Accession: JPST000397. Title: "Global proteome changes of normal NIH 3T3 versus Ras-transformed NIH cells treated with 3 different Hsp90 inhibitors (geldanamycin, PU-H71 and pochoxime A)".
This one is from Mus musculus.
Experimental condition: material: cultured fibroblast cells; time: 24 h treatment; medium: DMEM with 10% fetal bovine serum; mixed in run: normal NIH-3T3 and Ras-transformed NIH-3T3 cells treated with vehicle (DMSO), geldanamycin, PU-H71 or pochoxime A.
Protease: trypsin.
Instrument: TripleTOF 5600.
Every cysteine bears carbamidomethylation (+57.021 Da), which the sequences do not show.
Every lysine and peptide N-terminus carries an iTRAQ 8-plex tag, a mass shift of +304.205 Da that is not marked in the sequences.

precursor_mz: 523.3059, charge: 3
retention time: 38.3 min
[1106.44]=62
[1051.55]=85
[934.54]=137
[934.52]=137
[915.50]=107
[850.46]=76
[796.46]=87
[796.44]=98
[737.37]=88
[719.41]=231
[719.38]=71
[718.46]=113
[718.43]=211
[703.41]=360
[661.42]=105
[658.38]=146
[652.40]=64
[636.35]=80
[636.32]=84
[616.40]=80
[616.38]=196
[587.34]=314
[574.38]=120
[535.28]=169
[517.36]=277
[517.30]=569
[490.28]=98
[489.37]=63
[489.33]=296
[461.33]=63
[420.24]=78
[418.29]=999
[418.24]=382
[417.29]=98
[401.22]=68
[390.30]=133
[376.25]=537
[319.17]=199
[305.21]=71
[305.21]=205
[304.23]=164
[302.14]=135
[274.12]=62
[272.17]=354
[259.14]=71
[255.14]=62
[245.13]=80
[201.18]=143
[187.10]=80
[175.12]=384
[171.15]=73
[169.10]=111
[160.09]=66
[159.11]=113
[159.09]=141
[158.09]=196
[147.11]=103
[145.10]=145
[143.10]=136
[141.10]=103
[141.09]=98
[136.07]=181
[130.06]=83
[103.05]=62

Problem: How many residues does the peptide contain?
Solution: 13 amino acid residues.

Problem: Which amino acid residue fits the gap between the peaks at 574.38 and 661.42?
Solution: The two peaks differ by 87.04; this matches serine (S), residue mass 87.03.

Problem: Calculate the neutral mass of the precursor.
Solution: Evaluating 3 × (m/z − 1.00728) gives 1566.896 Da.

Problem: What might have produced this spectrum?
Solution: LVGSGFSVVVGSR
How sure: 0.99

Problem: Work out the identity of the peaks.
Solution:
158.09 y1-NH3
160.09 y3(2+)
175.12 y1
245.13 y2-NH3
302.14 y3-NH3
305.21 tag ion
319.17 y3
390.30 a1
401.22 y4-NH3
418.24 y4
418.29 b1
489.37 a2
517.30 y5
517.36 b2
574.38 b3
616.38 y6
661.42 b4
703.41 y7
718.43 b5
850.46 y8
934.54 b7-H2O
1051.55 y11

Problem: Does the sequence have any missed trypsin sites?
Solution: No.